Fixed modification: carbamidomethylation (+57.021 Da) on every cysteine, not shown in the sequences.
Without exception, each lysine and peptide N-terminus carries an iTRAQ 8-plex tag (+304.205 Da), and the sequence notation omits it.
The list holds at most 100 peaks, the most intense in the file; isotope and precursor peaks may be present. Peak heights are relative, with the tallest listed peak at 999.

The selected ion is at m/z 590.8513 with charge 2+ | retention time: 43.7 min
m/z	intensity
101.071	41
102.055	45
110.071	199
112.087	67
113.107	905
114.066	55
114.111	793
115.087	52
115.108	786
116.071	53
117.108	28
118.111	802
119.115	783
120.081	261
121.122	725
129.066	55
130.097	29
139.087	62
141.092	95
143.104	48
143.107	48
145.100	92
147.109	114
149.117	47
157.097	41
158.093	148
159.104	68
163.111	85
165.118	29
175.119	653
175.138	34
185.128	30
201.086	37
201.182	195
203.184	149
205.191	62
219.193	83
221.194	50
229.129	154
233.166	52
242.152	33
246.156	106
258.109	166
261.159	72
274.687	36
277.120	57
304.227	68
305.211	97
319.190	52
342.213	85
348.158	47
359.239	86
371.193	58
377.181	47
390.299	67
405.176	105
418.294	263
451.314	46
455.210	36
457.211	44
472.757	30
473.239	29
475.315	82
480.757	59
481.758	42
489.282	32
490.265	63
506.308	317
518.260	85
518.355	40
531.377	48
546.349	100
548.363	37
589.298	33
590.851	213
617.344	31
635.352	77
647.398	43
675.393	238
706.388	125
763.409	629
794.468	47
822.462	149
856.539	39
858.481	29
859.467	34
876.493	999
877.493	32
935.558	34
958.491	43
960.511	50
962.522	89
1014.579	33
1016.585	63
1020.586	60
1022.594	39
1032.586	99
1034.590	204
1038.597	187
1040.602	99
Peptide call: IGAEFLAR
Match confidence: high
Mass error: -3.2 ppm | Matched intensity: 63% | Bond coverage: 7 of 7 | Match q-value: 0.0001 | Measured neutral mass: 1179.688 Da | Order taken from the database: none
Labelled peaks: 175.12 y1+; 246.16 y2+; 359.24 y3+; 506.31 y4+; 635.35 y5+; 706.39 y6+; 763.41 y7+; 418.29 b1+; 475.32 b2+; 546.35 b3+; 675.39 b4+; 822.46 b5+; 935.56 b6+; 158.09 y1-NH3+; 229.13 y2-NH3+; 342.21 y3-NH3+; 489.28 y4-NH3+; 617.34 y5-H2O+; 390.30 a1+; 518.36 a3+; 647.40 a4+; 794.47 a5+; 590.85 p++; 258.11 int(GAE); 348.16 int(AEF); 405.18 int(GAEF); 102.06 E immonium; 112.09 R-NH3 immonium; 305.21 cleaved tag; 113.11 reporter; 114.11 reporter; 115.11 reporter; 117.11 reporter; 118.11 reporter; 119.12 reporter; 121.12 reporter

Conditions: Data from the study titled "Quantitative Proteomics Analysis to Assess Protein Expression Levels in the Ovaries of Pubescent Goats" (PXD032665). Sample: Capra hircus. Recorded for this sample: strain: Anhui white goat; material: ovary; itraq mix: prepubertal and pubertal ovaries. The proteins were cleaved with trypsin. MS instrument: Q Exactive HF.